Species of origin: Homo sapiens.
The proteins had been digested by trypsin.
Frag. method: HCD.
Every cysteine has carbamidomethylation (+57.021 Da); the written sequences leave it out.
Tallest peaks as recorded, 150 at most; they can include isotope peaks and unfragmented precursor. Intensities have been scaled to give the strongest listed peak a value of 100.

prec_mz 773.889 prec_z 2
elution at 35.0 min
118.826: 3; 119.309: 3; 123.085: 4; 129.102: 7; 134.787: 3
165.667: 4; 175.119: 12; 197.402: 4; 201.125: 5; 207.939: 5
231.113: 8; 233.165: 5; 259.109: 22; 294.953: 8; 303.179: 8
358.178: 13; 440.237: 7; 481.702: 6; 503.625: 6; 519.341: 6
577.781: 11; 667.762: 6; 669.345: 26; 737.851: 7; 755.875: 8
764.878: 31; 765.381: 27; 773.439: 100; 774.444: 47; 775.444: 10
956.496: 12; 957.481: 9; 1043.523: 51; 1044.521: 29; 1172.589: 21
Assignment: [Acetyl]-AFSRSSSLTQHQR
Confidence: fairly confident
Not ruled out: none close
Modifications: acetylation on the N-terminus
Chemical formula: C64H103N23O22
Calculated mass: 1545.7648 Da
Measured neutral mass: 1545.763 Da
Assignments: 1043.523 is y9, 764.878 is p-H2O^2, 1044.521 is y9 13C, 765.381 is p-H2O^2 13C, 669.345 is y5, 956.496 is y8, 175.119 is y1, 303.179 is y2, 440.237 is y3, 201.125 is int(SL)